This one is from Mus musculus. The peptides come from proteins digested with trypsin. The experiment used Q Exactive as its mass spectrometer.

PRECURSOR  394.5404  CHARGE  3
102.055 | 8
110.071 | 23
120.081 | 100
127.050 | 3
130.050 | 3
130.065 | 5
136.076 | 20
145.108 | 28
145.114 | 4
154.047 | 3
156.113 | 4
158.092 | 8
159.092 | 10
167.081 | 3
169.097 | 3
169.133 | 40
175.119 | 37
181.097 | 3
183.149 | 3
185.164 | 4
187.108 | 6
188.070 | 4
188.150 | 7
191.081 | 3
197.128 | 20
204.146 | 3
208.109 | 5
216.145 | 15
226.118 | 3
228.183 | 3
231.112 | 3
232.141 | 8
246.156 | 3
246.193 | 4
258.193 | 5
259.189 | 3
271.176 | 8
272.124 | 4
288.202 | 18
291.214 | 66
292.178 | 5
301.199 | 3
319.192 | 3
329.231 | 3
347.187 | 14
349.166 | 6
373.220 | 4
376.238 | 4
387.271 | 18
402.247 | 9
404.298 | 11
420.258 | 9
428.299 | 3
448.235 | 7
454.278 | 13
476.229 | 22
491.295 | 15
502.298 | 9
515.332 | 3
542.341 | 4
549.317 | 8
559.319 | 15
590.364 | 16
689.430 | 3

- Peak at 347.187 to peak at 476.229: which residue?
  Delta = 129.042; match: glutamate (E) (residue mass 129.043).

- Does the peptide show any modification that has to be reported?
  Yes, specifically an iTRAQ 4-plex tag on the N-terminus.

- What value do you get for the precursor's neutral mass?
  By the relation M = (m/z − 1.00728) × 3, M is 1180.599 Da.

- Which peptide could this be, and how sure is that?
  [+144.1021]-AMEFGDVLR (0.99)

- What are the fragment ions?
  102.06 imm E
120.08 imm F
145.11 intact tag
158.09 y1-17
175.12 y1
188.15 a1
216.15 b1
271.18 y2-17
272.12 internal GDV
288.20 y2
319.19 a2
347.19 b2
387.27 y3
448.24 a3
476.23 b3
502.30 y4
559.32 y5

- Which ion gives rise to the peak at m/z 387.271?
  m/z: 387.271 | Ion: y3 | Description: the last 3 residues (VLR), charge 1+